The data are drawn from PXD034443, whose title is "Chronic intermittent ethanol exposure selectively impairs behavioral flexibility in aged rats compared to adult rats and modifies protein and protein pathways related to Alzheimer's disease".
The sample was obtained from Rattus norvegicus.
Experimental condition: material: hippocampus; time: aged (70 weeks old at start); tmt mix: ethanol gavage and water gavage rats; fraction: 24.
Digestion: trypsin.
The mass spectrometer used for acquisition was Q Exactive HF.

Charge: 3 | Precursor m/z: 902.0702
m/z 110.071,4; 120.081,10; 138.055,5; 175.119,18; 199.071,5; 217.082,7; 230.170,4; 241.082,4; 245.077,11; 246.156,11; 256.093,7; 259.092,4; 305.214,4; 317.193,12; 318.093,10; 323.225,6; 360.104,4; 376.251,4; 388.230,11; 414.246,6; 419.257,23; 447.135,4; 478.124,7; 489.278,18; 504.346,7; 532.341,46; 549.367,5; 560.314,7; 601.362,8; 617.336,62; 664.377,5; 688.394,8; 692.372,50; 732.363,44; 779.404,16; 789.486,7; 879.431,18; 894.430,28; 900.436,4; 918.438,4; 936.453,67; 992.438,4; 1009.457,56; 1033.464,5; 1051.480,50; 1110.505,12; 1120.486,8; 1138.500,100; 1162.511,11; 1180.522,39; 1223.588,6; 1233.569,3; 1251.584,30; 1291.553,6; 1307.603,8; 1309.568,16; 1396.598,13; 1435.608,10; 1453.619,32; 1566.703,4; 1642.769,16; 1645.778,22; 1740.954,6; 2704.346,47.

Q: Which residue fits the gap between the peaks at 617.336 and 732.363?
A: A gap of 115.027 fits aspartate (D), residue mass 115.027.

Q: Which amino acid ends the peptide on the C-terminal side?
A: Arginine, written R.

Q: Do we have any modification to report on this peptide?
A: Yes. Modification entry: a TMTpro tag on the N-terminus and carbamidomethylation on C3.

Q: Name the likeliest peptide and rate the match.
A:
1) [TMTpro]-NIC[Carbamidomethyl]SDDELGSEEDGFDGATAAAR 0.99

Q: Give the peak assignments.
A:
* 1138.500 = b7
* 936.453 = y10
* 617.336 = y7
* 1009.457 = b6
* 692.372 = b3
* 1051.480 = y11
* 532.341 = b2
* 732.363 = y8
* 1180.522 = y12
* 1453.619 = y15
* 1251.584 = b8
* 894.430 = b5
* 419.257 = b1
* 879.431 = y9
* 175.119 = y1
* 489.278 = y5
* 1309.568 = y13
* 779.404 = b4
* 1396.598 = y14
* 1110.505 = a7
* 317.193 = y3
* 388.230 = y4
* 245.077 = int(DE)
* 246.156 = y2
* 1162.511 = y12-H2O
* 1435.608 = y15-H2O
* 120.081 = F immonium
* 318.093 = int(SDD)
* 1120.486 = b7-H2O
* 478.124 = int(C[Carbamidomethyl]SDD)
* 560.314 = y6
* 504.346 = a2
* 217.082 = int(SE)
* 1291.553 = y13-H2O
* 1223.588 = a8
* 1033.464 = y11-H2O
* 664.377 = a3
* 199.071 = int(SE-H2O)
* 305.214 = intact tag
* 259.092 = int(EE)
* 992.438 = b6-NH3
* 1566.703 = y16
* 241.082 = int(EE-H2O)
* 360.104 = int(DDE)
* 447.135 = int(SDDE)
* 918.438 = y10-H2O
* 1233.569 = b8-H2O

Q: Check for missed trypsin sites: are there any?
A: No missed cleavages.

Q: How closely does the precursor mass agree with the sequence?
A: By calculation the m/z is 902.0703, which means an error of -0.1 ppm.